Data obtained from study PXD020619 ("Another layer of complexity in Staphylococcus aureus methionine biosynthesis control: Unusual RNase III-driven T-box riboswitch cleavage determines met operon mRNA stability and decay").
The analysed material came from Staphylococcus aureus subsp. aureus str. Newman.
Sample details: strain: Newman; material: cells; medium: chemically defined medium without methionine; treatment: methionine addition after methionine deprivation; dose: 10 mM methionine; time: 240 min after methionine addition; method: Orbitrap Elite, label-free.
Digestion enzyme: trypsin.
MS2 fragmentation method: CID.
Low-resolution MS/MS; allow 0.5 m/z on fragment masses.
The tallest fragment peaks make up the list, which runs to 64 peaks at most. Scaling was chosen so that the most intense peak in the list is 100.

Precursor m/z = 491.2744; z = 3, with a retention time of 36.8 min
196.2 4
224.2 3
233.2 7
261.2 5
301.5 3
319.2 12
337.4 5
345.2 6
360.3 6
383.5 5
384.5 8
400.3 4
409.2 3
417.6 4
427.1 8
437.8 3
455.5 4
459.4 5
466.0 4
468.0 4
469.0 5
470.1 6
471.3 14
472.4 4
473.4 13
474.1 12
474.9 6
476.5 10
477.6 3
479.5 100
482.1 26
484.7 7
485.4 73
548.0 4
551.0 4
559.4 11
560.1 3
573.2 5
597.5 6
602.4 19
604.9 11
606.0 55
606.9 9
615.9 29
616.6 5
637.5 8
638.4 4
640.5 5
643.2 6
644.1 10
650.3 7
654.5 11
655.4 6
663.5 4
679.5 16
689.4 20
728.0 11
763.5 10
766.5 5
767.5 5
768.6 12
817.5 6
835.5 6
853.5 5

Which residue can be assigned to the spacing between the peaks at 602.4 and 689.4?
Between the peaks lies a gap of 87.0, matching serine (S), for which the residue mass is 87.0.

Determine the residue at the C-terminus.
Lysine (K).

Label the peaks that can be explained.
360.3 -> y3 +NVK; 602.4 -> y5 +LE; 689.4 -> y6 +S; 345.2 -> y6 2+; 817.5 -> y7 +Q; 409.2 -> y7 2+; 559.4 -> y10 2+ +KGD; 615.9 -> y11 2+ +I; 471.3 -> y4-H2O; 224.2 -> b2-H2O; 319.2 -> b6-H2O 2+; 604.9 -> b11-H2O 2+; 654.5 -> b12-H2O 2+; 485.4 -> p-H2O 3+; 472.4 -> y4-H2O iso1

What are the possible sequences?
QLIKGDQSLENVK 99%

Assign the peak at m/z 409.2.
Assignment for m/z 409.2: y7 2+, i.e. the last 7 residues (QSLENVK), charge 2+.